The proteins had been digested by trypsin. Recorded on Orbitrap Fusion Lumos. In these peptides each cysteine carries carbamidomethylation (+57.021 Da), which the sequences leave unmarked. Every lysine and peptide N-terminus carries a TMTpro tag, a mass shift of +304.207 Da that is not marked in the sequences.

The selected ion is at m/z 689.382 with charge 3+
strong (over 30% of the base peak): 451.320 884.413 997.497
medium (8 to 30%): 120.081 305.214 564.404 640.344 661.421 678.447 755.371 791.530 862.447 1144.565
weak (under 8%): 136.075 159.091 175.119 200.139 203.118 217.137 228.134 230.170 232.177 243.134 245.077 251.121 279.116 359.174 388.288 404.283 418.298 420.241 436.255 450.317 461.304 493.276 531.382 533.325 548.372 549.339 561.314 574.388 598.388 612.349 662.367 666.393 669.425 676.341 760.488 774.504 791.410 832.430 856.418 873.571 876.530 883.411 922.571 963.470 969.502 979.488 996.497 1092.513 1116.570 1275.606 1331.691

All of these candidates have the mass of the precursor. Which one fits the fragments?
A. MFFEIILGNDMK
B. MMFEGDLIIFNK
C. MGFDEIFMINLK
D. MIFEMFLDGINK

C; MGFDEIFMINLK. Matches (b and y ions) = 2 for A, 2 for B, 13 for C and 5 for D.

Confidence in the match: 0.99
Assignments:
- y1, 451.320
- y2, 564.404
- y3, 678.447
- y4, 791.530
- y5, 922.571
- b1, 436.255
- b2, 493.276
- b3, 640.344
- b4, 755.371
- b5, 884.413
- b6, 997.497
- b7, 1144.565
- b8, 1275.606
- y3-NH3, 661.421
- y4-NH3, 774.504
- b6-H2O, 979.488
- a3, 612.349
- a5, 856.418
- a6, 969.502
- a7, 1116.570
- IN-CO internal, 200.139
- IN internal, 228.134
- EI internal, 243.134
- DE internal, 245.077
- FM-CO internal, 251.121
- FM internal, 279.116
- MIN internal, 359.174
- Imm-F, 120.081
- whole tag, 305.214
Likely interfering peptide: DLEEALEMGVDWSLR, charge 3, m/z 689.68; its peaks: y1 175.119, b2 533.325, y4 561.314, b3 662.367, y5 676.341, b4 791.410, y7 832.430, b5 862.447, y8 963.470, y9 1092.513